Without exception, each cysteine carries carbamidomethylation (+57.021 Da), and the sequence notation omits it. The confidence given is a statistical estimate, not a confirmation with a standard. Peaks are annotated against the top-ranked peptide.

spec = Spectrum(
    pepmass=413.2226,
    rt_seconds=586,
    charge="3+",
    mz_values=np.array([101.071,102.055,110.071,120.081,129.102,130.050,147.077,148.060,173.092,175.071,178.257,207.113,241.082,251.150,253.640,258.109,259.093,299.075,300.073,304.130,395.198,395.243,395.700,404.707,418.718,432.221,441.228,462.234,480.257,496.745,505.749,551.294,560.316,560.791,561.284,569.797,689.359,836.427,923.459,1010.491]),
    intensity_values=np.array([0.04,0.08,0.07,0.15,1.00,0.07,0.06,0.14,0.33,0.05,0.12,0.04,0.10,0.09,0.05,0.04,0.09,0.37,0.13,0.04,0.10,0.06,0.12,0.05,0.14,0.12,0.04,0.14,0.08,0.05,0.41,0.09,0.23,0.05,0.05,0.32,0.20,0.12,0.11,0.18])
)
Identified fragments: y1 (148.060); y3 (432.221); y4 (560.316); y5 (689.359); y6 (836.427); y6++ (418.718); y7 (923.459); y7++ (462.234); y8 (1010.491); y8++ (505.749); y9++ (569.797); y1-H2O (130.050); y2-H2O (258.109); y2-NH3 (259.093); y8-H2O++ (496.745); y9-H2O++ (560.791); y9-NH3++ (561.284); SS-CO internal (147.077); SS internal (175.071); imm Q (101.071); imm E (102.055); imm F (120.081)
Peptide call: VKSSFEKRQE [0.99]
Matched intensity: 50% | Backbone bonds with an ion: 8 of 9 | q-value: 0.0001 | Source protein: U3 small nucleolar ribonucleoprotein protein MPP10 (MPHOSPH10, O00566) | Location: 356-365 | Species: Homo sapiens | Stretches of unproven order: R8-Q9

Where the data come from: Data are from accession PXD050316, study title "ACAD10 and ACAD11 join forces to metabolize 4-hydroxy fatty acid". The biological source of the sample is Homo sapiens. The sample: material: cell lysate affinity pull-down; extract: anti-HA pull-down. The protein sample was treated with Glu-C for digestion. The spectra come from Orbitrap Fusion Lumos, and fragmentation was by HCD.